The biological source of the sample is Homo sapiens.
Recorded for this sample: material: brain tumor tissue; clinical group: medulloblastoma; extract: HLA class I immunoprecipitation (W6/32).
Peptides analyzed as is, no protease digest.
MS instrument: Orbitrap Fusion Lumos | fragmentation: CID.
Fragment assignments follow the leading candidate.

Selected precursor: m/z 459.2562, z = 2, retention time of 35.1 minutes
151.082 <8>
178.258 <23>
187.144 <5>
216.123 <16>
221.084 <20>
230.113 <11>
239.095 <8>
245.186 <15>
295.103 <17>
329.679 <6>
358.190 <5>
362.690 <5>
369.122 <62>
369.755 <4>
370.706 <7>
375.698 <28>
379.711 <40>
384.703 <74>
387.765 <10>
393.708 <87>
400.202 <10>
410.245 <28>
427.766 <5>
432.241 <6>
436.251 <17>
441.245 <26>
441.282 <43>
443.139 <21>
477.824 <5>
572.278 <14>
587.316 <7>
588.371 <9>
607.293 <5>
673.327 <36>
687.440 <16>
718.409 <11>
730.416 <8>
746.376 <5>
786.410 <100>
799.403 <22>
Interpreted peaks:
| m/z | ion |
|---|---|
| 245.186 | y2 |
| 718.409 | y6 |
| 572.278 | b5 |
| 673.327 | b6 |
| 786.410 | b7 |
| 393.708 | b7^2 |
| 384.703 | b7-18^2 |
Leading candidate: AQRDTTLI
Estimated probability: 0.80
Runners-up: RENATTLL - 0.20
Different peptides fit this precursor.
Observed mass: 916.498 Da